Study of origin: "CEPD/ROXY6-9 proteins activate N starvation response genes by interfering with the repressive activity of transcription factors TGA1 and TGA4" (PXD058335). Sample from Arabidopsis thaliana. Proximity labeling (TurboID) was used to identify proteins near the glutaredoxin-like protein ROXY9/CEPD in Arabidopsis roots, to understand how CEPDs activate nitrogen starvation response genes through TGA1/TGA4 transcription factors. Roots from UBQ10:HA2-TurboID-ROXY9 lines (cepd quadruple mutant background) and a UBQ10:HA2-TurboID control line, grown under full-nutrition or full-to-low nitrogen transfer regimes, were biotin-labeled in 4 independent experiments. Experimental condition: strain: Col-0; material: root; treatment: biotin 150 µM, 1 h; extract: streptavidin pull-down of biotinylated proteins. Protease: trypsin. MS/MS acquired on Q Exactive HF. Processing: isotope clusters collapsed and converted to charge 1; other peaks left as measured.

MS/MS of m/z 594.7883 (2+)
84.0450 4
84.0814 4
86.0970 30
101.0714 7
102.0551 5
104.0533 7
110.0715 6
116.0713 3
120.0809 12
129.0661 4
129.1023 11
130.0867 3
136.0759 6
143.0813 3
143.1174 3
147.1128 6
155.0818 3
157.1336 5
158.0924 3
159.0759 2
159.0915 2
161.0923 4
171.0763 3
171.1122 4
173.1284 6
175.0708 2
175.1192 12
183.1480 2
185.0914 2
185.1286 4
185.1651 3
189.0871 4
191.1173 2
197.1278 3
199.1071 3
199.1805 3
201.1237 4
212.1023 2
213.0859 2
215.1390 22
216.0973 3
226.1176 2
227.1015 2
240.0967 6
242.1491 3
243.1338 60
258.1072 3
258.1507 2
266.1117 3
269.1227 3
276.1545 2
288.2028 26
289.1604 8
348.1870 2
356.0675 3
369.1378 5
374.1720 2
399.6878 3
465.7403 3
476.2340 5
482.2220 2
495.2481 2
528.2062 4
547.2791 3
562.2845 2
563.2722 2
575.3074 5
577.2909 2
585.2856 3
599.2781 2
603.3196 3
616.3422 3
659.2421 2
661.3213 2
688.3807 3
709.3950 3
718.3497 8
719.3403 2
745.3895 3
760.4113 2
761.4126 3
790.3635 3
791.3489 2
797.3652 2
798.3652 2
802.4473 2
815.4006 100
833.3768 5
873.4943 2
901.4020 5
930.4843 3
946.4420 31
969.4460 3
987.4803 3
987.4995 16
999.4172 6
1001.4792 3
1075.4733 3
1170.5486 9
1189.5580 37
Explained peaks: y1 at 175.1192 | y2 at 288.2028 | y5 at 547.2791 | y6 at 661.3213 | y7 at 718.3497 | y8 at 815.4006 | y9 at 946.4420 | y10 at 1075.4733 | b2 at 243.1338 | b3 at 374.1720 | y1-NH3 at 158.0924 | y8-NH3 at 798.3652 | y8-NH3++ at 399.6878 | a2 at 215.1390 | int PG at 155.0818 | int PGN at 269.1227 | int PGNSGD at 528.2062 | immonium E-H2O at 84.0450 | immonium L/I at 86.0970 | immonium E at 102.0551 | immonium M at 104.0533
Candidates, best first:
#1 IEMPGNSGDIR: very strong, 99%
PTMs: none
Molecular formula: C48H81N15O18S
Monoisotopic mass: 1187.5605 Da
Bond coverage: 8 of 10
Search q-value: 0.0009
Measured neutral mass: 1187.562 Da
Order not shown by the fragments: S7-D9